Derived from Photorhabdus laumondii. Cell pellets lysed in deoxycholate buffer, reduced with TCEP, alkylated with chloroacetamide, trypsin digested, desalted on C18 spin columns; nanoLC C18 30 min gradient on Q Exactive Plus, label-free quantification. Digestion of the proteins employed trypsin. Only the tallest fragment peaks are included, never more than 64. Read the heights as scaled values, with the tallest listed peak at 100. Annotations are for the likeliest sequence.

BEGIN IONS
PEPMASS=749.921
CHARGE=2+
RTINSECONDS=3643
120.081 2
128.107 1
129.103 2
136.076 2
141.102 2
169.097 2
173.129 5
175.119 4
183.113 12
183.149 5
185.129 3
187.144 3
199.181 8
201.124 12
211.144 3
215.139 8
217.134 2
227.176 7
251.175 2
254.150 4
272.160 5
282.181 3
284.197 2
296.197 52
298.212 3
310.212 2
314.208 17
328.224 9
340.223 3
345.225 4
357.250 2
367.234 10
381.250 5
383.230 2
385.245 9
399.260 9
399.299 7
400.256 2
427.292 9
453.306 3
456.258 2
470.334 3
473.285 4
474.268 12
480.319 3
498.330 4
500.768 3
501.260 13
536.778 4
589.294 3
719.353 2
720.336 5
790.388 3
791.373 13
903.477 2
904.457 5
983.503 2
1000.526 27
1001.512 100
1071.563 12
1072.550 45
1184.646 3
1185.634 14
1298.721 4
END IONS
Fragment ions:
  175.119 y1 +R
  345.225 y3 +GL
  474.268 y4 +Q[Deamidated]
  589.294 y5 +D
  720.336 y6 +M
  791.373 y7 +A
  904.457 y8 +I
  1001.512 y9 +P
  501.260 y9++
  1072.550 y10 +A
  536.778 y10++
  1185.634 y11 +I
  1298.721 y12 +L
  201.124 b2 +VT
  314.208 b3 +L
  427.292 b4 +I
  498.330 b5 +A
  456.258 y4-H2O
  983.503 y9-H2O
  183.113 b2-H2O
  296.197 b3-H2O
  480.319 b5-H2O
  173.129 a2
  399.299 a4
  470.334 a5
  141.102 internal AP-CO
  169.097 internal AP
  183.149 internal PI-CO
  185.129 internal IA
  187.144 internal TL-CO
  199.181 internal LI-CO
  211.144 internal PI
  215.139 internal TL
  227.176 internal LI
  282.181 internal IAP
  298.212 internal LIA
  310.212 internal TLI-H2O
  328.224 internal TLI
  399.260 internal TLIA
  400.256 internal TLIA 13C
Assignment: VTLIAPIAMDQ[Deamidated]GLR
How sure: confident, 98%
Elemental formula: C66H115N17O20S | Calculated monoisotopic mass: 1497.8225 Da | Intensity explained: 79% | Bond coverage: 11 of 13 | Precursor neutral mass: 1497.827 Da